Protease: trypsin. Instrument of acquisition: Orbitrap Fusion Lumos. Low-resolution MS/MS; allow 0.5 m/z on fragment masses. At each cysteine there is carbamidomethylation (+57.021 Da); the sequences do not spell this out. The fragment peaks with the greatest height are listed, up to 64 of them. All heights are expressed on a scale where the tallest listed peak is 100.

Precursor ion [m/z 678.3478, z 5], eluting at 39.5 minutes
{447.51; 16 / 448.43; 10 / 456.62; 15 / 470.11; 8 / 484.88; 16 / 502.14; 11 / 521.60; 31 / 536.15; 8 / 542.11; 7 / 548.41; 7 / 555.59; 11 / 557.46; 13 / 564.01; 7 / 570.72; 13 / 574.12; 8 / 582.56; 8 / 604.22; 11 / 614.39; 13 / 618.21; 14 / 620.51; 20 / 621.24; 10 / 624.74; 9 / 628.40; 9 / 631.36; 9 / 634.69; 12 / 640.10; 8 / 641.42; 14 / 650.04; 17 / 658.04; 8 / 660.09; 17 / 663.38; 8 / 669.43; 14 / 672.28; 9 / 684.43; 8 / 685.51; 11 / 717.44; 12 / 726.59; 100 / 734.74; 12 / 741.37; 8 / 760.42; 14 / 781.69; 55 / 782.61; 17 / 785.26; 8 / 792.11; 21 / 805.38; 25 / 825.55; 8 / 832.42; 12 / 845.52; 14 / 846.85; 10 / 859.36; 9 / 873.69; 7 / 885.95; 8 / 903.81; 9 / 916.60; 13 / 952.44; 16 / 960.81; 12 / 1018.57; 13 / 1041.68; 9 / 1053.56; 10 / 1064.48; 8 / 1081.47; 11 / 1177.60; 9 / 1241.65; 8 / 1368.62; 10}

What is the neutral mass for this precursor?
3386.703 Da = 5 × (m/z − 1.00728).

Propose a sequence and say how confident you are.
WDFKEVFETDAVDLIQPDVSHAGGITELKK [99%]

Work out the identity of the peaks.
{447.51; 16 ? / 448.43; 10 ? / 456.62; 15 ? / 470.11; 8 ? / 484.88; 16 ? / 502.14; 11 ? / 521.60; 31 ? / 536.15; 8 ? / 542.11; 7 ? / 548.41; 7 ? / 555.59; 11 ? / 557.46; 13 ? / 564.01; 7 ? / 570.72; 13 ? / 574.12; 8 ? / 582.56; 8 ? / 604.22; 11 ? / 614.39; 13 ? / 618.21; 14 ? / 620.51; 20 y12++ / 621.24; 10 ? / 624.74; 9 ? / 628.40; 9 ? / 631.36; 9 ? / 634.69; 12 ? / 640.10; 8 ? / 641.42; 14 ? / 650.04; 17 ? / 658.04; 8 ? / 660.09; 17 ? / 663.38; 8 ? / 669.43; 14 ? / 672.28; 9 ? / 684.43; 8 ? / 685.51; 11 ? / 717.44; 12 ? / 726.59; 100 y14++ / 734.74; 12 ? / 741.37; 8 ? / 760.42; 14 ? / 781.69; 55 y15-H2O++ / 782.61; 17 ? / 785.26; 8 ? / 792.11; 21 b13++ / 805.38; 25 b6 / 825.55; 8 ? / 832.42; 12 ? / 845.52; 14 y8 / 846.85; 10 y16++ / 859.36; 9 ? / 873.69; 7 ? / 885.95; 8 ? / 903.81; 9 y17++ / 916.60; 13 y9 / 952.44; 16 b7 / 960.81; 12 ? / 1018.57; 13 ? / 1041.68; 9 ? / 1053.56; 10 y10 / 1064.48; 8 b8-NH3 / 1081.47; 11 b8 / 1177.60; 9 ? / 1241.65; 8 ? / 1368.62; 10 b11}

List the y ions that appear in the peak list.
y8, y9, y10, y12, y14, y16 and y17.

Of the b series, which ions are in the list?
b6, b7, b8, b11 and b13.

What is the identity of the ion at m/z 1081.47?
m/z 1081.47 corresponds to b8, i.e. the first 8 residues (WDFKEVFE), charge 1+.